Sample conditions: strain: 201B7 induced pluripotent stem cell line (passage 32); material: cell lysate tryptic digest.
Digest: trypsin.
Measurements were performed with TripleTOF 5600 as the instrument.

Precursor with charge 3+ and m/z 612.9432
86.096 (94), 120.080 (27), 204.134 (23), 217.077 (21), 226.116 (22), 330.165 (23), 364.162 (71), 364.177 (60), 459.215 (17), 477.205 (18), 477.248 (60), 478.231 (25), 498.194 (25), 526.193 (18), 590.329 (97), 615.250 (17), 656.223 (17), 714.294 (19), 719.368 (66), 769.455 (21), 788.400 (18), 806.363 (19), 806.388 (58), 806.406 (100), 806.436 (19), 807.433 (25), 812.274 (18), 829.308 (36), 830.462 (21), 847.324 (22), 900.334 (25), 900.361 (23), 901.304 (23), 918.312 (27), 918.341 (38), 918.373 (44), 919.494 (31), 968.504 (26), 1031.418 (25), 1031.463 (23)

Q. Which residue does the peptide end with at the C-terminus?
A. Lysine, written K.

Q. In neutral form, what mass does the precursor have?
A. 1835.808 Da, which is the difference m/z − 1.00728 multiplied by 3.

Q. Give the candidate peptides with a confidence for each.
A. NC[+57.0215]NHFSSALSEILC[+57.0215]GK (secure)

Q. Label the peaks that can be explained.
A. {"L/I immonium": 86.096, "F immonium": 120.080, "y2": 204.134, "int(LSE)": 330.165, "y3": 364.162, "y4": 477.248, "b4": 526.193, "y5": 590.329, "b11-H2O^2": 615.250, "b5-NH3": 656.223, "y6": 719.368, "y7-H2O": 788.400, "y7": 806.406, "b7-H2O": 829.308, "b7": 847.324, "b8-H2O": 900.334, "b8": 918.341, "y8": 919.494, "b9": 1031.418}